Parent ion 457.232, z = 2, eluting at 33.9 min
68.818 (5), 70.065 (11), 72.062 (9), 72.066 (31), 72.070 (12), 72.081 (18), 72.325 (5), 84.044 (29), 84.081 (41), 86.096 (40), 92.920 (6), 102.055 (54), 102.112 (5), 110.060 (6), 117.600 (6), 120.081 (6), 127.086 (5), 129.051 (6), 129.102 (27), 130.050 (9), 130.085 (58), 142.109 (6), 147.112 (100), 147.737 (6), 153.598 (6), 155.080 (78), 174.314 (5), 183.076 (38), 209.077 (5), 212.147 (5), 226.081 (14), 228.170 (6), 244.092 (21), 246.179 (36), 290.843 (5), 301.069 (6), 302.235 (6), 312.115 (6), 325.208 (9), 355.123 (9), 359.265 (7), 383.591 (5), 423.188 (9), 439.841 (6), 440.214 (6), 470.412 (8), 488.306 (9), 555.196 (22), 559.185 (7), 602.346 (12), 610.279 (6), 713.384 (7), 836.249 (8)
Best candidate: [Gln->pyro-Glu]-QAENELVK (prob. 99%)
Elemental formula: C39H64N10O15
Intensity explained: 72%
Backbone bonds with an ion: 6 of 7
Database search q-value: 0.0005
Observed mass: 912.449 Da
Assignments:
- y1, 147.112
- y2, 246.179
- y3, 359.265
- y4, 488.306
- y5, 602.346
- b2, 183.076
- b3, 312.115
- b5, 555.196
- y1-18, 129.102
- y1-17, 130.085
- y2-18, 228.170
- y6-18, 713.384
- a1, 84.044
- a2, 155.080
- int(EN-18), 226.081
- int(EN), 244.092
- imm. V, 72.081
- imm. K-17, 84.081
- imm. L/I, 86.096
- imm. E, 102.055

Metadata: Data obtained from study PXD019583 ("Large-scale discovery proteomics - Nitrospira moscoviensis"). Sample: Nitrospira moscoviensis. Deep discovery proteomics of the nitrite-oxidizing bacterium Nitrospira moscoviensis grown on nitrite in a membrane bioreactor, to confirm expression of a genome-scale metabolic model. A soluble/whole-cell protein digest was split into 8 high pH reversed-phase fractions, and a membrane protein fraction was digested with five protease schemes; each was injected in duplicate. Sample details: run type: fraction series; strain: M-1; genome: NZ_CP011801.1; material: cells; medium: NOB mineral salts medium with nitrite; setting: membrane bioreactor, steady state; extract: soluble protein fraction, high pH reversed-phase fractionated; fraction: high pH fraction 1. The protease here was trypsin. The instrument was Q Exactive.